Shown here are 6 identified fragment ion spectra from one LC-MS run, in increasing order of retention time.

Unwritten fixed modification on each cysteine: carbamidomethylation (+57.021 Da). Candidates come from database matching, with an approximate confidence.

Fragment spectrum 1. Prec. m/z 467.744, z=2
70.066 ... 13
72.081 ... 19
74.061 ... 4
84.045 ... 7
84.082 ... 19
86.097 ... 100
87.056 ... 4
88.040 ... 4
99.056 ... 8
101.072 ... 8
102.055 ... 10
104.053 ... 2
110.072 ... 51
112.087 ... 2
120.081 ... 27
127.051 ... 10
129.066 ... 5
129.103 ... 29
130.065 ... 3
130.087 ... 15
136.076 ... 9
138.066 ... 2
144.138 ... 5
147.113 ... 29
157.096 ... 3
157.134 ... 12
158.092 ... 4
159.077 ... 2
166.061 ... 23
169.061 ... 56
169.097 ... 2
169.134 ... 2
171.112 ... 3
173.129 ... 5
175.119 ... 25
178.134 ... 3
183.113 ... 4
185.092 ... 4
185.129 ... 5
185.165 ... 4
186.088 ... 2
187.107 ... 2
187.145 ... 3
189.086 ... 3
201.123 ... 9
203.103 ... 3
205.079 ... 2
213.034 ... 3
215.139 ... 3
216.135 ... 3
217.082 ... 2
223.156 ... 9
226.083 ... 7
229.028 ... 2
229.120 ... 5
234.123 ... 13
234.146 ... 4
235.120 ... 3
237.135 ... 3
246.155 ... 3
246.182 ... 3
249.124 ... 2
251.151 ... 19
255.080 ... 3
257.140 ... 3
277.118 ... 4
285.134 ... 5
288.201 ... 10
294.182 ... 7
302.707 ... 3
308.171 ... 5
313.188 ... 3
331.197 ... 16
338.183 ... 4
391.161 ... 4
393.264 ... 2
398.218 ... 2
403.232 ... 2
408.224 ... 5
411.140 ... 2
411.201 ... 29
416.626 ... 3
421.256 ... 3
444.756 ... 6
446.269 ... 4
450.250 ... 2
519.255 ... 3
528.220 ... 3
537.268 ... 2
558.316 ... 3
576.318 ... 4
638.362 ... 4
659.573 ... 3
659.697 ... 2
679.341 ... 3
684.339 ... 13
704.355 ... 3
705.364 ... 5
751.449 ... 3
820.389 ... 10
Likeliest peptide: IHFENFK
How sure: 98%
Modified residues: none
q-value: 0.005
Observed mass: 933.473 Da
Identified fragments: 84.045 [imm(E-H2O)], 84.082 [imm(K-NH3)], 86.097 [imm(L/I)], 87.056 [imm(N)], 102.055 [imm(E)], 110.072 [imm(H)], 120.081 [imm(F)], 129.103 [y1-H2O], 130.087 [y1-NH3], 147.113 [y1], 223.156 [a2], 251.151 [b2], 294.182 [y2], 391.161 [int FEN], 398.218 [b3], 408.224 [y3], 411.201 [y6 2+], 519.255 [y4-H2O], 528.220 [int HFEN], 537.268 [y4], 684.339 [y5]

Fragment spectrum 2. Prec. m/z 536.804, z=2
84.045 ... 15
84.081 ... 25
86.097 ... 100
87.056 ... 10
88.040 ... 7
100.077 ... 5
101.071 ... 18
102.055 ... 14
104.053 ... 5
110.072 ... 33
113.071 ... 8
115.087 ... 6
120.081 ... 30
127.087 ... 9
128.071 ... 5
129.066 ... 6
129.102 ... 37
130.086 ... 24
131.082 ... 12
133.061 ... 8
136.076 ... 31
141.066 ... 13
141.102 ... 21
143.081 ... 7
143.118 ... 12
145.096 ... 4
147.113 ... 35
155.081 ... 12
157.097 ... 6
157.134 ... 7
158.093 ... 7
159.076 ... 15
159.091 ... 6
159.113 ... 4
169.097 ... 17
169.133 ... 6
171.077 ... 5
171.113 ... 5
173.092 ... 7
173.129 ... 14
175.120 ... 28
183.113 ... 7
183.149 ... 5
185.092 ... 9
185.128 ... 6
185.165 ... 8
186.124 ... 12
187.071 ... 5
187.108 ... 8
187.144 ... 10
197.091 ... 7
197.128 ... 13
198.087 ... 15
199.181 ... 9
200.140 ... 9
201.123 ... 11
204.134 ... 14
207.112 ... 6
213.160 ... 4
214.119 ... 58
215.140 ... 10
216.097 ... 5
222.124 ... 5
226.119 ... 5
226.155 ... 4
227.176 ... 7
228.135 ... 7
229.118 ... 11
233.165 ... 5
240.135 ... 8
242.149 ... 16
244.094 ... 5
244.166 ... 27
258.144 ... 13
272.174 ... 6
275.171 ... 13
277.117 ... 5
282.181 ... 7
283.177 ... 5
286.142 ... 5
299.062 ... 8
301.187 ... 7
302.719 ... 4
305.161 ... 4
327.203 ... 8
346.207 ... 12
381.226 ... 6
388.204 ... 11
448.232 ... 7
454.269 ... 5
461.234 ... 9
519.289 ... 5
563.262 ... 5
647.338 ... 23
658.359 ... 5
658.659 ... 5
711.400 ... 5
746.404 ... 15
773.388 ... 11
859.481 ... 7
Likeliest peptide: VNIVSVDAAGK
How sure: 99%
Modified residues: none
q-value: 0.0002
Observed mass: 1071.593 Da
Identified fragments: 84.081 [imm(K-NH3)], 86.097 [imm(L/I)], 87.056 [imm(N)], 88.040 [imm(D)], 129.102 [y1-H2O], 130.086 [y1-NH3], 147.113 [y1], 186.124 [a2], 187.108 [y2-NH3], 197.091 [b2-NH3], 204.134 [y2], 214.119 [b2], 258.144 [y3-NH3], 275.171 [y3], 286.142 [int VDA], 327.203 [b3], 346.207 [y4], 461.234 [y5], 647.338 [y7], 746.404 [y8], 859.481 [y9]

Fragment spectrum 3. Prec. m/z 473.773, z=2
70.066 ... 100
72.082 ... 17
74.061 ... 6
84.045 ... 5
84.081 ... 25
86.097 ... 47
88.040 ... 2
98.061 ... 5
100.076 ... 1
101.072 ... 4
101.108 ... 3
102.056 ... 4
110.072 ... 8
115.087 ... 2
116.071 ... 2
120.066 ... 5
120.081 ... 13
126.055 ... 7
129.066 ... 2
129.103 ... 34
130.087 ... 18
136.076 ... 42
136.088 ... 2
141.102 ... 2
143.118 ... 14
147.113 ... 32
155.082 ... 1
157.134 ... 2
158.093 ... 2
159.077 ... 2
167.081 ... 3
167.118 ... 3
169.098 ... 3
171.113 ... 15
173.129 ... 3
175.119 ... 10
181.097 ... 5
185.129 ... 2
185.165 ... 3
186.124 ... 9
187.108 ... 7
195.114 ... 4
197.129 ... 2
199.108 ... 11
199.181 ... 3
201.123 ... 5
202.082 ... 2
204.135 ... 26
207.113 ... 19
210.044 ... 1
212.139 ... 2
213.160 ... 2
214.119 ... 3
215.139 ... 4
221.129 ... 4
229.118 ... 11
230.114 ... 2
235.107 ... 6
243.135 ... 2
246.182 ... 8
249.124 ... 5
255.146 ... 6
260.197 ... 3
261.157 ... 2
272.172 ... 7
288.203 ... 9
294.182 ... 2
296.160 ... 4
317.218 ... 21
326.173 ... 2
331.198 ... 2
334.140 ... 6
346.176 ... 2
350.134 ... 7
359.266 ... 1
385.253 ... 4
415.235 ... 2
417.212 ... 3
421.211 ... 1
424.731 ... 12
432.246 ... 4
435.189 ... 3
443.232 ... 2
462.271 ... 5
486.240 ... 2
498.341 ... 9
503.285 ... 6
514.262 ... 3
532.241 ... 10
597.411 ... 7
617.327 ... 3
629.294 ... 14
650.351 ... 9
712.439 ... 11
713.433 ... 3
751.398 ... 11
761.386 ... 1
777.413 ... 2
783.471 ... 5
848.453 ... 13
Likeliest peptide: YADVIIPR
How sure: 99%
Modified residues: none
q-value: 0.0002
Observed mass: 945.531 Da
Identified fragments: 70.066 [imm(P)], 72.082 [imm(V)], 86.097 [imm(L/I)], 88.040 [imm(D)], 136.076 [imm(Y)], 158.093 [y1-NH3], 175.119 [y1], 207.113 [a2], 235.107 [b2], 255.146 [y2-NH3], 272.172 [y2], 350.134 [b3], 385.253 [y3], 498.341 [y4], 597.411 [y5], 712.439 [y6], 783.471 [y7]

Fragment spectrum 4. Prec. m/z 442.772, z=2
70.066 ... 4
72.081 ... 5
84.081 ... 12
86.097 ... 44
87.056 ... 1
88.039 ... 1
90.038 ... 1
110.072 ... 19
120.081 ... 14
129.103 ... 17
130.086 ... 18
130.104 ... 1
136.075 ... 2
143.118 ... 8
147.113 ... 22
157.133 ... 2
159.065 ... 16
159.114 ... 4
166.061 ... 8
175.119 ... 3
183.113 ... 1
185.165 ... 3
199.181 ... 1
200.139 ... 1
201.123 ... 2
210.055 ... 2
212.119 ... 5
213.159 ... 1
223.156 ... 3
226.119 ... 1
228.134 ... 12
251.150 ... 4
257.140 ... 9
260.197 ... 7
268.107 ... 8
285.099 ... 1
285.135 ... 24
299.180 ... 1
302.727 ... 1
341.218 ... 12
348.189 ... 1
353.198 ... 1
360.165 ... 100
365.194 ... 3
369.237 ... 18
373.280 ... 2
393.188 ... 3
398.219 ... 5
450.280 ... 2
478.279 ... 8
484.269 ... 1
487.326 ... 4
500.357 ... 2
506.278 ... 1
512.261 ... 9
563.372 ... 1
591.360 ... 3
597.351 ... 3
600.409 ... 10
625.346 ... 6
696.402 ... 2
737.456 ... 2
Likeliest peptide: FHINLLK
How sure: 98%
Modified residues: none
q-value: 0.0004
Observed mass: 883.529 Da
Identified fragments: 84.081 [imm(K-NH3)], 86.097 [imm(L/I)], 87.056 [imm(N)], 110.072 [imm(H)], 120.081 [imm(F)], 129.103 [y1-H2O], 130.086 [y1-NH3], 130.104 [y1-H2O isotope], 147.113 [y1], 200.139 [int IN-CO], 223.156 [int HI-CO], 228.134 [int IN], 251.150 [int HI], 257.140 [a2], 260.197 [y2], 285.135 [b2], 341.218 [int INL], 365.194 [int HIN], 369.237 [y6 2+], 373.280 [y3], 398.219 [b3], 478.279 [int HINL], 484.269 [a4], 487.326 [y4], 512.261 [b4], 597.351 [a5], 600.409 [y5], 625.346 [b5]

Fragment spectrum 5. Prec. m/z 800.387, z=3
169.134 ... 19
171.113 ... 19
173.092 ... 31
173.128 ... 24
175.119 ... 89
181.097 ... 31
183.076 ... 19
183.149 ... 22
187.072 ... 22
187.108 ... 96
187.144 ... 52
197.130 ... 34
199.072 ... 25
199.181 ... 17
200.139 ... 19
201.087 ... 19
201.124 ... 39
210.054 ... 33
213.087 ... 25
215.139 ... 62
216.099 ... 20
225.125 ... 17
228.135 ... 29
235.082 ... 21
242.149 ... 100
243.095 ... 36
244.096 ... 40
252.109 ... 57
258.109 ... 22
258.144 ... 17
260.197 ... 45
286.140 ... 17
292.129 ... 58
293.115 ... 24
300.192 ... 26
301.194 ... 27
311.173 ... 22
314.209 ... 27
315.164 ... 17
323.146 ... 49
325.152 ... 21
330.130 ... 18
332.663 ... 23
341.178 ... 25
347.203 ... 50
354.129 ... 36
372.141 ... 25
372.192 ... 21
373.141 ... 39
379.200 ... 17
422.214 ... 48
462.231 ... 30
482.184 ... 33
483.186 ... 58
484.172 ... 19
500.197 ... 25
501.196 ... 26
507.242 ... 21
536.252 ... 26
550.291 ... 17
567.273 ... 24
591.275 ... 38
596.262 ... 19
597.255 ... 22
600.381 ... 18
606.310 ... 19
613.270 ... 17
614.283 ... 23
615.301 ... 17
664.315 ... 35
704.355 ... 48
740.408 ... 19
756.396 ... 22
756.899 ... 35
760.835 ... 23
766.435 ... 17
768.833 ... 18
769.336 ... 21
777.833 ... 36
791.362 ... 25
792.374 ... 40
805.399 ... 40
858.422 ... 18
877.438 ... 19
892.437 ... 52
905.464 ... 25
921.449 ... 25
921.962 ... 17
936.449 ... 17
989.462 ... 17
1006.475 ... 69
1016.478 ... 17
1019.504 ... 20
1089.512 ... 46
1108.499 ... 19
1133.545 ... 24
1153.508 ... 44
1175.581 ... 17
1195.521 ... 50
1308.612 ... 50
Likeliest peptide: NHAVNQQLNNLM[Oxidation]NSTLEDATR
How sure: 99%
Modified residues: oxidation on M12
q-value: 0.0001
Observed mass: 2398.139 Da
Identified fragments: 175.119 [y1], 235.082 [b2-NH3], 252.109 [b2], 323.146 [b3], 332.663 [b6 2+], 347.203 [y3], 422.214 [b4], 462.231 [y4], 536.252 [b5], 567.273 [b10 2+], 591.275 [y5], 615.301 [b11-NH3 2+], 664.315 [b6], 704.355 [y6], 792.374 [b7], 805.399 [y7], 892.437 [y8], 905.464 [b8], 989.462 [y17 2+], 1006.475 [y9], 1019.504 [b9], 1089.512 [y10-CH4SO], 1133.545 [b10], 1153.508 [y10]

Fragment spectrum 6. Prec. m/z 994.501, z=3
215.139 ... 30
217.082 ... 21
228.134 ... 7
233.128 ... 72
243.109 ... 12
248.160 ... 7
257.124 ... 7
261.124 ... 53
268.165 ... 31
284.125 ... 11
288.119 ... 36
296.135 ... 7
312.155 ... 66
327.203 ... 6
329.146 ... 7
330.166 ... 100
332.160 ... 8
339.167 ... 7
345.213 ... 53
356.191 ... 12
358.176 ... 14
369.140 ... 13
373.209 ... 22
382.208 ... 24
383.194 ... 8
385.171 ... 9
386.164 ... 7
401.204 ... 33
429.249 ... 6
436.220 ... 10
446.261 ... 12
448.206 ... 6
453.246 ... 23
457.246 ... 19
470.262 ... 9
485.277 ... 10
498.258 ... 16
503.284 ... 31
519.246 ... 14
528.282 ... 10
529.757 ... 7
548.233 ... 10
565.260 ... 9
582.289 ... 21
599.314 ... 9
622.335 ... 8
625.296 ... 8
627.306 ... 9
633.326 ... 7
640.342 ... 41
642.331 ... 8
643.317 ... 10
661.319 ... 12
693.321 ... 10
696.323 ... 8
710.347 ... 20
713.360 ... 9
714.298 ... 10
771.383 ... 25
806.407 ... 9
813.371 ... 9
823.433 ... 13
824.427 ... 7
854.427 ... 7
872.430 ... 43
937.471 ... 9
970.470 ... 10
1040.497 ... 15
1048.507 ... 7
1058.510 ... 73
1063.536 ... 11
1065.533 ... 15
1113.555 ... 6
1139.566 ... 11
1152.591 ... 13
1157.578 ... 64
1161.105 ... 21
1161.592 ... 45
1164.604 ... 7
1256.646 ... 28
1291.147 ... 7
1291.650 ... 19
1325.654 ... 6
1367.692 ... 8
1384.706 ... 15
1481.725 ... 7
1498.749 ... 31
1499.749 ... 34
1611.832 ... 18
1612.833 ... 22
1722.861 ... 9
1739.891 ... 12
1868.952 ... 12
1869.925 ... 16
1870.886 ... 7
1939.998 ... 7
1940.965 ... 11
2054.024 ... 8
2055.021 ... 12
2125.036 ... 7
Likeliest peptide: ITDAPYPVANAEQLNQVVWTMHGTPTK
How sure: 99%
Modified residues: none
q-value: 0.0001
Observed mass: 2980.481 Da
Identified fragments: 215.139 [b2], 217.082 [int TD], 228.134 [int LN], 233.128 [int PY-CO], 243.109 [int NQ], 248.160 [y2], 257.124 [int ANA], 261.124 [int PY], 268.165 [int PVA], 284.125 [int DAP], 288.119 [int TDA], 296.135 [int HGT], 312.155 [b3-H2O], 327.203 [y3-H2O], 329.146 [int AEQ], 330.166 [b3], 332.160 [int APY], 345.213 [y3], 356.191 [int QLN], 358.176 [int PYP], 373.209 [a4], 382.208 [int PVAN], 383.194 [b4-H2O], 385.171 [int TDAP], 386.164 [int ANAE], 401.204 [b4], 446.261 [y4], 453.246 [int PVANA], 457.246 [int PYPV], 470.262 [a5], 485.277 [y5-H2O], 498.258 [b5], 503.284 [y5], 528.282 [int PYPVA], 529.757 [y9 2+], 582.289 [int PVANAE], 622.335 [y6-H2O], 633.326 [a6], 640.342 [y6], 661.319 [b6], 771.383 [y7], 854.427 [y8-H2O], 872.430 [y8], 1040.497 [y9-H2O], 1058.510 [y9], 1113.555 [b11], 1139.566 [y10-H2O], 1157.578 [y10], 1256.646 [y11], 1291.147 [y23 2+], 1291.650 [y23 2+ isotope], 1384.706 [y12], 1481.725 [y13-NH3], 1498.749 [y13], 1499.749 [y13 isotope], 1611.832 [y14], 1612.833 [y14 isotope], 1722.861 [y15-NH3], 1739.891 [y15], 2054.024 [y18], 2055.021 [y18 isotope], 2125.036 [y19]

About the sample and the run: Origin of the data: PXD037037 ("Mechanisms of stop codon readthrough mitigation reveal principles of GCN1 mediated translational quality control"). The study covers Caenorhabditis elegans and Homo sapiens. The proteins were cleaved with trypsin. Spectra were acquired by HCD fragmentation; the instrument was Q Exactive HF.